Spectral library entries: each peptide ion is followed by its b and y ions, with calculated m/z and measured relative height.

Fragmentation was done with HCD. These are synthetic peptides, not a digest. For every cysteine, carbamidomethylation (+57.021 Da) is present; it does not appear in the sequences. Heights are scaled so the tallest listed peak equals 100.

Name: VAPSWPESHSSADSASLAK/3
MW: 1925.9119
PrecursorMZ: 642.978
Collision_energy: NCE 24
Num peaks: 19
147.113 7 y1
171.113 27 b2
218.150 3 y2
268.166 2 b3
355.198 3 b4
541.277 3 b5
576.335 5 y6
580.781 12 y12^2+
691.362 3 y7
693.828 66 y14^2+
762.399 3 y8
786.868 30 y15^2+
830.384 27 y16^2+
849.431 6 y9
878.910 100 y17^2+
914.429 6 y18^2+
936.463 6 y10
1073.522 2 y11
1386.650 4 y14

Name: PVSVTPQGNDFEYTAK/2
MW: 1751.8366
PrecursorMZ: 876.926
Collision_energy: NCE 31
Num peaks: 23
147.113 8 y1
197.128 46 b2
218.150 8 y2
284.160 62 b3
319.198 10 y3
383.229 21 b4
482.261 11 y4
484.277 25 b5
586.765 2 y10^2+
611.304 7 y5
635.291 22 y11^2+
685.815 7 y12^2+
758.372 14 y6
873.399 6 y7
987.442 3 y8
995.479 2 b10
1044.463 17 y9
1172.522 5 y10
1269.575 100 y11
1271.590 19 b12
1370.622 25 y12
1469.691 4 y13
1556.723 12 y14

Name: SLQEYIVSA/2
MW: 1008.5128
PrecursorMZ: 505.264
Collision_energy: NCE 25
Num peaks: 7
177.087 100 y2
201.123 15 b2
276.155 9 y3
458.225 8 b4
621.288 23 b5
734.372 46 b6
833.440 17 b7

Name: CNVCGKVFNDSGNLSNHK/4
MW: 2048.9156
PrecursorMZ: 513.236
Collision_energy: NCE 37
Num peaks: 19
147.113 27 y1
243.127 8 y4^2+
275.081 74 b2
284.172 46 y2
299.669 6 y5^2+
374.149 50 b3
398.215 24 y3
428.717 8 y8^2+
485.247 100 y4
540.242 6 b9^2+
543.252 5 y10^2+
598.331 47 y5
666.321 5 y12^2+
712.374 20 y6
769.395 34 y7
818.365 9 b7
856.427 19 y8
965.433 7 b8
971.454 9 y9

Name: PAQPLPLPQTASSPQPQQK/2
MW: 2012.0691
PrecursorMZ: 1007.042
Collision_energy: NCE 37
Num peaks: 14
147.113 5 y1
169.097 32 b2
275.171 10 y2
297.156 100 b3
394.208 31 b4
500.283 90 y4
507.293 13 b5
725.394 40 y6
812.426 8 y7
899.458 10 y8
970.495 9 y9
1071.543 15 y10
1296.654 34 y12
1506.791 14 y14

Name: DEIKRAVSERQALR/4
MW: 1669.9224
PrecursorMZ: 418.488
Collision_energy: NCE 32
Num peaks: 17
175.119 9 y1
215.138 1 y5^3+
245.077 10 b2
288.203 2 y2
321.682 1 b5^2+
322.204 5 y5^2+
359.240 3 y3
386.725 1 y6^2+
395.899 12 y10^3+
430.241 16 y7^2+
438.597 48 y11^3+
476.292 100 y12^3+
479.775 5 y8^2+
487.299 4 y4
515.294 8 y9^2+
519.306 22 y13^3+
593.344 1 y10^2+